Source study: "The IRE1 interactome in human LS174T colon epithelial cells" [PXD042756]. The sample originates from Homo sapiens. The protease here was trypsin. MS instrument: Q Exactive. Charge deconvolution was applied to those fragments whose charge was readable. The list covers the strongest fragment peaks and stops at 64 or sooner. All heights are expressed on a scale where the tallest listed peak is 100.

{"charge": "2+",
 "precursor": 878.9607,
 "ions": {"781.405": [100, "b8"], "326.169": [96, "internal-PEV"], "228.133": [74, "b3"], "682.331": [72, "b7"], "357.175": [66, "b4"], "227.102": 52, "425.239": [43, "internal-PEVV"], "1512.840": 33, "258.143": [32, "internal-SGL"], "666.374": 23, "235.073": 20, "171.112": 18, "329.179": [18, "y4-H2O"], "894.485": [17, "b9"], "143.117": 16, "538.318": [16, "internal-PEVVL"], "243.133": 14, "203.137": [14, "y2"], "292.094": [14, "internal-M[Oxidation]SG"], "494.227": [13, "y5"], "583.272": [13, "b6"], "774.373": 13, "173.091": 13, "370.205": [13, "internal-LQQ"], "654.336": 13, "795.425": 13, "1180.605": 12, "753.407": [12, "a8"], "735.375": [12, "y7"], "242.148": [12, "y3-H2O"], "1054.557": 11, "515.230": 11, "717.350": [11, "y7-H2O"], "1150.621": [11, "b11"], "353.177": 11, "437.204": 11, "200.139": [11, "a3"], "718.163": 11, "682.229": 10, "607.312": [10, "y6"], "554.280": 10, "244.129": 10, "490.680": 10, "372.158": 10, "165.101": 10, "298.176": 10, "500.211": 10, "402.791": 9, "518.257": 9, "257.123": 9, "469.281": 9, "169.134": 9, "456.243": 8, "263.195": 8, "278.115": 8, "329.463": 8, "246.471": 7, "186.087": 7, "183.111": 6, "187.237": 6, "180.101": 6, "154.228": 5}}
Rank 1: GGLEPEVVLQQLM[Oxidation]SGLA, probability 99%
PTMs: oxidation on M13
Precursor error: -0.5 ppm
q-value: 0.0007
Protein's organism: Homo sapiens
Precursor neutral mass: 1755.907 Da